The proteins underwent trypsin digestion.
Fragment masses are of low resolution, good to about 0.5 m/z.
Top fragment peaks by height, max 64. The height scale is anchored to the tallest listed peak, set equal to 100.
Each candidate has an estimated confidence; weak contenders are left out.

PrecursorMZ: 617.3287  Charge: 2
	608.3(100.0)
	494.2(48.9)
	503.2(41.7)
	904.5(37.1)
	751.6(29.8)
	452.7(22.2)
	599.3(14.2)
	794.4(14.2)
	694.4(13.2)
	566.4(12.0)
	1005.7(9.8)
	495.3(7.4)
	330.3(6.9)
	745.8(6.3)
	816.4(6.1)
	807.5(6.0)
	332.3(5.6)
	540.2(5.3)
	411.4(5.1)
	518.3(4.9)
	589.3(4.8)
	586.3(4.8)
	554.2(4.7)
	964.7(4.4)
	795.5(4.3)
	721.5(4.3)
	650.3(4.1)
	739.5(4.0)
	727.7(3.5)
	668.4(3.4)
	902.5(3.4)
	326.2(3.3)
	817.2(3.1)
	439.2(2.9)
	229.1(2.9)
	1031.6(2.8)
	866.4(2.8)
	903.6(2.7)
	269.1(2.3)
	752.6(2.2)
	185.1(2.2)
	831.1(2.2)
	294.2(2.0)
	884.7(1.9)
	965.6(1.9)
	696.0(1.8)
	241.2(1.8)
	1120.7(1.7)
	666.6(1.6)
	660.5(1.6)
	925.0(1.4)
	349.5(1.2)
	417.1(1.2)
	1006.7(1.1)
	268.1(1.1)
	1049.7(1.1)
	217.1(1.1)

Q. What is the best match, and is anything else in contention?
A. LDTPLQAYFR(+10.01), 99%

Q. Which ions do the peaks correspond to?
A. y1 = 185.1, y2 = 332.3, y3 = 495.3, y4 = 566.4, y5 = 694.4, y6 = 807.5, y7 = 904.5, y7++ = 452.7, y8 = 1005.7, y8++ = 503.2, b2 = 229.1, b3 = 330.3, b5 = 540.2, b6 = 668.4, b7 = 739.5, b8 = 902.5, b9 = 1049.7, y8-H2O++ = 494.2, b6-H2O = 650.3, b7-H2O = 721.5, b9-H2O = 1031.6, prec-H2O++ = 608.3, y8 13C = 1006.7

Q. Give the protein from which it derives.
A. Iron-sulfur cluster assembly SufBD family protein SAV0846 (SAV0846, Q99VF9), residues 194 to 203.

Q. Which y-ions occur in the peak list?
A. y1, y2, y3, y4, y5, y6, y7 and y8.

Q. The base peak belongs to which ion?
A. m/z 608.3 = prec-H2O++; the whole peptide after loss of water.

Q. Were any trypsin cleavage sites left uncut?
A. No, none.